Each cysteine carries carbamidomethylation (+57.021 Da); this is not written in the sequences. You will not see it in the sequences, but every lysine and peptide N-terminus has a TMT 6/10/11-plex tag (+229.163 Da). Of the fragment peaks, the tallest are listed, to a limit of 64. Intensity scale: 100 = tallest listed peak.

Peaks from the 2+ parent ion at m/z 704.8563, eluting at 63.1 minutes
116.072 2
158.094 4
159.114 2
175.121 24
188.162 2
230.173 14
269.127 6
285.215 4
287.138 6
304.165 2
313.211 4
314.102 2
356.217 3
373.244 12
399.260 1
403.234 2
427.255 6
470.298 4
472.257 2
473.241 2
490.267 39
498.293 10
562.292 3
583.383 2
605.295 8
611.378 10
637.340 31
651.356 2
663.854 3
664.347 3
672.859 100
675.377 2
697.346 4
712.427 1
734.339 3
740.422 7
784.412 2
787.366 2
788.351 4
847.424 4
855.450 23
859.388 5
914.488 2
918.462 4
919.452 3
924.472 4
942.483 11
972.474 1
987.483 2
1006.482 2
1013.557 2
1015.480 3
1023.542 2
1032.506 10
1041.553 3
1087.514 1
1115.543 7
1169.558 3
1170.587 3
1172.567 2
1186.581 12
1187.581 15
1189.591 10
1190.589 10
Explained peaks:
y1-NH3 158.094
y1 175.121
whole tag 230.173
y2-NH3 287.138
y2 304.165
y3 403.234
b2-CH4SO 427.255
y4-H2O 472.257
b2-H2O 473.241
y4 490.267
b3-CH4SO 498.293
b3 562.292
y5 605.295
b4-CH4SO 611.378
parent-CH4SO 2+ 672.859
b4 675.377
y6 734.339
b5-CH4SO 740.422
y7 847.424
b6-CH4SO 855.450
y8 918.462
b6 919.452
b7-CH4SO 942.483
b7 1006.482
y9-NH3 1015.480
y9 1032.506
b8-CH4SO 1041.553
Top hit: M[Oxidation]NALEDSVER, probability 0.99
Mods: oxidation on M1
Elemental formula: C54[13C]4H98N15[15N]O22S
Bond coverage: 9 of 9
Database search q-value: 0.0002
Protein's organism: Desulfitobacterium hafniense
Neutral mass: 1407.698 Da
Stretches of unproven order: none

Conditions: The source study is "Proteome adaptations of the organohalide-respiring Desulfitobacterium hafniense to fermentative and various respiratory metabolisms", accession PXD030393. Organism: Desulfitobacterium hafniense DCB-2. Experimental condition: strain: DCB-2; material: cells; extract: OFF-Gel peptide fraction; fraction: 01. Proteolysis: trypsin. MS2 spectra: HCD, acquired on Orbitrap Fusion Lumos.